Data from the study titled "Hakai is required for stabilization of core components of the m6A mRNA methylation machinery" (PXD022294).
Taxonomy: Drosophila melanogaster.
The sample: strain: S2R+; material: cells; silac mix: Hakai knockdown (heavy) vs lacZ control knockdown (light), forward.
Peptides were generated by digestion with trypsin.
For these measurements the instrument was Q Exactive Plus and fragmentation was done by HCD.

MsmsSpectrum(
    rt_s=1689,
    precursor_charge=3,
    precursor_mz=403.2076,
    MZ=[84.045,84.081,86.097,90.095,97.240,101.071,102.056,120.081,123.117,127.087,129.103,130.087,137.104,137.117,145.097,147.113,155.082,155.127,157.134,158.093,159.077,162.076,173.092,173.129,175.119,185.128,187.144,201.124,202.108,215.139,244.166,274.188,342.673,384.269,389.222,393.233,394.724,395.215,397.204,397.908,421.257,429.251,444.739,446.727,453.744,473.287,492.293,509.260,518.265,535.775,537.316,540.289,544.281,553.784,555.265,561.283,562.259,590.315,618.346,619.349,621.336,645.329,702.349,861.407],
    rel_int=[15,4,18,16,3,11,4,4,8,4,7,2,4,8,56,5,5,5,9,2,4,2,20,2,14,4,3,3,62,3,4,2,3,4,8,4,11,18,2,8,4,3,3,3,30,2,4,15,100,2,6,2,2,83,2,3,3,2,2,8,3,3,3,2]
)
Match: TAEEREAFVR
Chance of being right: 99%
Could also be: -
Chemical formula: C51H82N16O18
Error: +1.4 ppm
Matched intensity: 56%
Protein's organism: Drosophila melanogaster
Precursor neutral mass: 1206.601 Da
Order not shown by the fragments: none
Peak identities: 84.045 immonium E-H2O, 102.056 immonium E, 120.081 immonium F, 145.097 a(2), 155.082 b(2)-H2O, 158.093 y(1)-NH3, 173.092 b(2), 175.119 y(1), 274.188 y(2), 389.222 y(6)++, 397.204 precursor-H2O+++, 421.257 y(3), 444.739 y(7)-H2O++, 453.744 y(7)++, 492.293 y(4), 509.260 y(8)-H2O++, 518.265 y(8)++, 553.784 y(9)++, 621.336 y(5)